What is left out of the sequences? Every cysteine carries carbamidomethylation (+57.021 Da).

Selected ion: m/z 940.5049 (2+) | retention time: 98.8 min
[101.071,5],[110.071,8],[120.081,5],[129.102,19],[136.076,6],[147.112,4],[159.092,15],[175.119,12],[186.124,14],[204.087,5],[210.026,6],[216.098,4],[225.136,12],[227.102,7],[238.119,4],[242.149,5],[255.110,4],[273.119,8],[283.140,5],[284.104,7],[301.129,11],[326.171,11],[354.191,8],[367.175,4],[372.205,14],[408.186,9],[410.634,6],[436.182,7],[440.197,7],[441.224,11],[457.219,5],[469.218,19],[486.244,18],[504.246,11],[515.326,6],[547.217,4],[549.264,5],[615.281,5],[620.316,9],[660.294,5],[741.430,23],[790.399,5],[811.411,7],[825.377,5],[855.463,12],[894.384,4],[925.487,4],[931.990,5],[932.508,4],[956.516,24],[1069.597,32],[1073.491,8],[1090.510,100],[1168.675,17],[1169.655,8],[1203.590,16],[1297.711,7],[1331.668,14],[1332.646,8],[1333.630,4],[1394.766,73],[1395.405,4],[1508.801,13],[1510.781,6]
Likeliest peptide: GKWNPEVITNPENIIR (0.99)
Molecular formula: C84H134N24O25; Precursor error: +0.0 ppm; Cleavages seen: 11 of 15; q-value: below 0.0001; Order not shown by the fragments: G1-K2, P11-E12, N13-I15
Peak identities:
[101.071,5] ?,[110.071,8] ?,[120.081,5] ?,[129.102,19] ?,[136.076,6] ?,[147.112,4] ?,[159.092,15] immonium W,[175.119,12] y1,[186.124,14] b2,[204.087,5] ?,[210.026,6] ?,[216.098,4] internal TN,[225.136,12] ?,[227.102,7] internal PE,[238.119,4] ?,[242.149,5] ?,[255.110,4] ?,[273.119,8] ?,[283.140,5] ?,[284.104,7] ?,[301.129,11] internal WN,[326.171,11] internal PEV,[354.191,8] b3-H2O,[367.175,4] ?,[372.205,14] b3,[408.186,9] ?,[410.634,6] ?,[436.182,7] ?,[440.197,7] ?,[441.224,11] ?,[457.219,5] ?,[469.218,19] b4-NH3,[486.244,18] b4,[504.246,11] ?,[515.326,6] y4,[547.217,4] ?,[549.264,5] ?,[615.281,5] ?,[620.316,9] ?,[660.294,5] ?,[741.430,23] y6,[790.399,5] ?,[811.411,7] b7,[825.377,5] ?,[855.463,12] y7,[894.384,4] ?,[925.487,4] ?,[931.990,5] precursor-NH3 2+,[932.508,4] ?,[956.516,24] y8,[1069.597,32] y9,[1073.491,8] ?,[1090.510,100] ?,[1168.675,17] y10,[1169.655,8] ?,[1203.590,16] ?,[1297.711,7] y11,[1331.668,14] ?,[1332.646,8] ?,[1333.630,4] ?,[1394.766,73] y12,[1395.405,4] ?,[1508.801,13] y13,[1510.781,6] ?

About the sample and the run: Sample from Dreissena rostriformis bugensis. Sample details: material: digestive gland. Enzymatic digestion was performed using trypsin. Recorded on Q Exactive HF-X.